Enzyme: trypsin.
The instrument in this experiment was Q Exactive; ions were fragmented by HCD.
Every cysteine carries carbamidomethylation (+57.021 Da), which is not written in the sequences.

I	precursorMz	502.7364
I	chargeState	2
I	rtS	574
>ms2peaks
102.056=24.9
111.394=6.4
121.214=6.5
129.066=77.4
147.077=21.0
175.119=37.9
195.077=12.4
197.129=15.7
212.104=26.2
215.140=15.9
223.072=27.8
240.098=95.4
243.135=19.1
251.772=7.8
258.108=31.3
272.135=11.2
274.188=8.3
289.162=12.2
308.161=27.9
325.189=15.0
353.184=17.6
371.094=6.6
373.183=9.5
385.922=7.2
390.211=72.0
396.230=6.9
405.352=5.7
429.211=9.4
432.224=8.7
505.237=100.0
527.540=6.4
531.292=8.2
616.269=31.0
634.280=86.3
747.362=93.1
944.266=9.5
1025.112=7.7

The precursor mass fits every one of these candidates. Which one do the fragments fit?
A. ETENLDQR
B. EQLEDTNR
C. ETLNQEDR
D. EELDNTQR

B
The b and y ion matches total 2 for A, 7 for B, 1 for C and 1 for D.

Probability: 0.99
Peak identities:
102.056 → a1
175.119 → y1
215.140 → internal LE-28
240.098 → b2-18
243.135 → internal LE
258.108 → b2
272.135 → y2-17
289.162 → y2
353.184 → b3-18
373.183 → y3-17
390.211 → y3
429.211 → y7-18(2+)
505.237 → y4
616.269 → y5-18
634.280 → y5
747.362 → y6